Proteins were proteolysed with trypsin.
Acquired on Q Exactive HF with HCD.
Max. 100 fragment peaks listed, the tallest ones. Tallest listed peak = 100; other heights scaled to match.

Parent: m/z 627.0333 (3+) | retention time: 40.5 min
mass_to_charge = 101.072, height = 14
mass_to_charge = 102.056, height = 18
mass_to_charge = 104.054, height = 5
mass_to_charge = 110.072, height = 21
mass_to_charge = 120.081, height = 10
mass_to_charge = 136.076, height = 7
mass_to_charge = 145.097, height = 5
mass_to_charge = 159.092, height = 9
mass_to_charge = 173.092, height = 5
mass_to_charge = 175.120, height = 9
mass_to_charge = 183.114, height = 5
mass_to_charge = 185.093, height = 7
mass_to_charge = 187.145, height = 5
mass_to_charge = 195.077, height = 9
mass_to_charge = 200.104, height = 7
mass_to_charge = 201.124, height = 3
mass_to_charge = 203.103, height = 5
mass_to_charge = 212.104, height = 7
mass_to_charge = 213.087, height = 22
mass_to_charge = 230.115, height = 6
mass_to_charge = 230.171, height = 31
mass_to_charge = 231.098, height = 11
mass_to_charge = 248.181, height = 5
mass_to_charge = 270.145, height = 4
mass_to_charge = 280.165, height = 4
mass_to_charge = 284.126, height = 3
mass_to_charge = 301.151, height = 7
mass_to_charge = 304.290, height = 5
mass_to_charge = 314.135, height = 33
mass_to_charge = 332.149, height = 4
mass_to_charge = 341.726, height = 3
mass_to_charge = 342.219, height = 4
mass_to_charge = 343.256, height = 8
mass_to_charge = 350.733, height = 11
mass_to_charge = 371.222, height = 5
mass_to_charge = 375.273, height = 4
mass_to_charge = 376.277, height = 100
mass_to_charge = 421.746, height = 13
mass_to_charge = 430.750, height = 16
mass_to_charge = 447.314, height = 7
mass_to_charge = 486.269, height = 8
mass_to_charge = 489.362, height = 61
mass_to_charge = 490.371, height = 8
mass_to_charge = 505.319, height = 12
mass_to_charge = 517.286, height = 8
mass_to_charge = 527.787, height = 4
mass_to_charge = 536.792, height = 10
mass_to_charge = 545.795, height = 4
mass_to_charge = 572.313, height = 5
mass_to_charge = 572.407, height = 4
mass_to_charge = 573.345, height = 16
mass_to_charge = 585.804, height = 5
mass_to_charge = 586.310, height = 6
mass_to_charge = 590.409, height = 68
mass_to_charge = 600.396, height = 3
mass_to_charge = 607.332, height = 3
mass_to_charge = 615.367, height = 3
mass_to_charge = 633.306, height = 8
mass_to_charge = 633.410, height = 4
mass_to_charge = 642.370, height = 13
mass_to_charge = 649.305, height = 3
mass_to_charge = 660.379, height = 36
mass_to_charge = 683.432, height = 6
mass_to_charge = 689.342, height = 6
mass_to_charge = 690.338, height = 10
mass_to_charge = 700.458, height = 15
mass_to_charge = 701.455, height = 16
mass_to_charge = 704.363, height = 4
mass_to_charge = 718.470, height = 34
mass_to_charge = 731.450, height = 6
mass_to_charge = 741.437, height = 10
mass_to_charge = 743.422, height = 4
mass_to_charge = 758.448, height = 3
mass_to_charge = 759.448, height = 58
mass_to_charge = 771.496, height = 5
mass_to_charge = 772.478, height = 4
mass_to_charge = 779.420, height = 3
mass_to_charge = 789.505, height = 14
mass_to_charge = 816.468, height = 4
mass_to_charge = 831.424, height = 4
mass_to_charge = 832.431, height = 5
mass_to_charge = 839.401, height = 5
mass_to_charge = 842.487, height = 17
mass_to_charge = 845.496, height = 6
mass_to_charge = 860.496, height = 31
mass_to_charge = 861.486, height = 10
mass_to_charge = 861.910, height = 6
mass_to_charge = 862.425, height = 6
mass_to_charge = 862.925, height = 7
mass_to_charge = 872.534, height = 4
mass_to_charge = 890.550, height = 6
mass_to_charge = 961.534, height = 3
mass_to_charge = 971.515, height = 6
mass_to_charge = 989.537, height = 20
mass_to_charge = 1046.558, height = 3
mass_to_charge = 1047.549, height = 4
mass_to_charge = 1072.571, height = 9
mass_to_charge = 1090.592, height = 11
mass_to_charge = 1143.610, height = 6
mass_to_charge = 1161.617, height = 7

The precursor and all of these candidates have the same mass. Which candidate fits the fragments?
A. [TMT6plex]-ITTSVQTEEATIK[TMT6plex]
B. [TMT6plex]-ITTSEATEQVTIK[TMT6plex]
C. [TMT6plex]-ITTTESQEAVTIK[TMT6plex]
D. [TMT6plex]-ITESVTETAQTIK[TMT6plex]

D

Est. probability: 99%
Peak identities: 376.277 (y1); 590.409 (y3); 489.362 (y2); 759.448 (b5); 660.379 (b4); 718.470 (y4); 314.135 (internal-TET-H2O); 860.496 (b6); 230.171 (cleaved tag); 213.087 (internal-TE-H2O); 989.537 (b7); 102.056 (Imm-E); 842.487 (b6-H2O); 573.345 (b3); 700.458 (y4-H2O); 789.505 (y5); 101.072 (Imm-Q); 642.370 (b4-H2O); 1090.592 (b8); 231.098 (internal-TE); 350.733 (y4-H2O^2); 741.437 (b5-H2O); 1072.571 (b8-H2O); 343.256 (b1); 200.104 (internal-AQ); 212.104 (internal-QT-H2O); 1161.617 (b9); 301.151 (internal-TAQ); 1143.610 (b9-H2O); 230.115 (internal-QT); 731.450 (a5); 890.550 (y6); 771.496 (y5-H2O); 173.092 (internal-TA); 203.103 (internal-TE-CO); 183.114 (internal-VT-H2O); 145.097 (internal-TA-CO); 772.478 (y5-NH3); 332.149 (internal-TET); 201.124 (internal-VT)